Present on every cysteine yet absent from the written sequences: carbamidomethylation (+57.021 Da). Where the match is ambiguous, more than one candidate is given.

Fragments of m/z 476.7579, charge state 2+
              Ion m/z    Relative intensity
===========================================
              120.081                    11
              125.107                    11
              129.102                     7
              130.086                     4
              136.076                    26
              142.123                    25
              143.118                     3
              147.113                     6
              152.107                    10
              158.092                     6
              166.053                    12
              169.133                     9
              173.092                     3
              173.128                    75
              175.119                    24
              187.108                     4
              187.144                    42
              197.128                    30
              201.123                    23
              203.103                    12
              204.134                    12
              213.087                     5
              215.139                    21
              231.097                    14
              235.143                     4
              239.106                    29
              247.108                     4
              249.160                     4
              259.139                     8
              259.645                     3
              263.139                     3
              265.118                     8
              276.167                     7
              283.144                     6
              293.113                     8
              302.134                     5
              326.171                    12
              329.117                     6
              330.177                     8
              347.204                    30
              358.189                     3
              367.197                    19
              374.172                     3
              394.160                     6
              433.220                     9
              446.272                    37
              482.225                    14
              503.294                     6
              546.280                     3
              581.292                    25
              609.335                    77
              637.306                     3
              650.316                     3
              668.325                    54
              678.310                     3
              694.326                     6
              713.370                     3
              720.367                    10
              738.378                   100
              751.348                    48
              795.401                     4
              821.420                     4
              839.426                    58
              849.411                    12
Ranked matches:
1) LTEYVATR	0.99
Molecular formula: C42H69N11O14; Calculated monoisotopic mass: 951.5025 Da; Intensity explained: 54%; Bonds covered: 7 of 7; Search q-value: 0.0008; Cleavage: one end was not made by the enzyme
Fragment matches: 136.076 -> immonium Y; 158.092 -> y1-NH3+; 173.092 -> AT internal; 175.119 -> y1+; 187.144 -> a2+; 197.128 -> b2-H2O+; 203.103 -> TE-CO internal; 213.087 -> TE-H2O internal; 215.139 -> b2+; 231.097 -> TE internal; 235.143 -> YV-CO internal; 259.139 -> y2-NH3+; 263.139 -> YV internal; 265.118 -> EY-CO internal; 276.167 -> y2+; 293.113 -> EY internal; 326.171 -> b3-H2O+; 330.177 -> y3-NH3+; 347.204 -> y3+; 394.160 -> TEY internal; 446.272 -> y4+; 609.335 -> y5+; 720.367 -> y6-H2O+; 738.378 -> y6+; 821.420 -> y7-H2O+; 839.426 -> y7+

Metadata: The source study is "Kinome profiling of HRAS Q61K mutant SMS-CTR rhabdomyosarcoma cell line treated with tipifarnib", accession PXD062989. Derived from Homo sapiens. Conditions of this sample: strain: SMS-CTR; material: rhabdomyosarcoma cell line; genotype: HRAS Q61K mutant; extract: multiplexed kinase inhibitor bead enrichment. The peptides result from digestion with trypsin. Mass spectrometer Q Exactive HF, fragmentation HCD.